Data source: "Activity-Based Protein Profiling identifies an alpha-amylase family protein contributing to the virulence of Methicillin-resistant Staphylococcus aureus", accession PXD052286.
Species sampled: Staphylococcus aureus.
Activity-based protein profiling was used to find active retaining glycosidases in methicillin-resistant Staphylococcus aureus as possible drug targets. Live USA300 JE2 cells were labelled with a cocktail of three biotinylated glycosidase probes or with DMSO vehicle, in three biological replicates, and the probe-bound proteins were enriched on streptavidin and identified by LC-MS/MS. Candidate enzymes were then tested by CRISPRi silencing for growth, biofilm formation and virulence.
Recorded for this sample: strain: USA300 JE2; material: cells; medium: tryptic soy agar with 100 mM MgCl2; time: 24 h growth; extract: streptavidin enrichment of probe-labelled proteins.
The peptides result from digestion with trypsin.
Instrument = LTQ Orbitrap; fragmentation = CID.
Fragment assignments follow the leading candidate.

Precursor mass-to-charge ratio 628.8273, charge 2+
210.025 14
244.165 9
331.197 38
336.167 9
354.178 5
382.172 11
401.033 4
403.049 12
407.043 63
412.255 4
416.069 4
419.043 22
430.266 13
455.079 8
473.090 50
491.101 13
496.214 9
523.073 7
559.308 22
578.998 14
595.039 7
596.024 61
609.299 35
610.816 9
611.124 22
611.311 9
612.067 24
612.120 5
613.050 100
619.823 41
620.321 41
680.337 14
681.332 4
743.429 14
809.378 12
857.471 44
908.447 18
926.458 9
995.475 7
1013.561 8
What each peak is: 244.17 (y2) | 331.20 (y3) | 430.27 (y4) | 559.31 (y5) | 743.43 (y7) | 857.47 (y8) | 1013.56 (y10) | 926.46 (b9) | 412.26 (y4-H2O) | 382.17 (b4-H2O) | 496.21 (b5-H2O) | 609.30 (b6-H2O) | 680.34 (b7-H2O) | 809.38 (b8-H2O) | 908.45 (b9-H2O) | 995.48 (b10-H2O) | 619.82 (p-H2O 2+) | 620.32 (p-H2O 2+ M+1)
What it could be:
1) ENGVNLAEVSPK [99%]
Modifications: none
Formula: C53H89N15O20
Explained intensity: 43%
Cleavages seen: 7 of 11
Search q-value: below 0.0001
Taxon: Staphylococcus aureus
Stretches of unproven order: E1-N2, G3-V4, L6-A7, P11-K12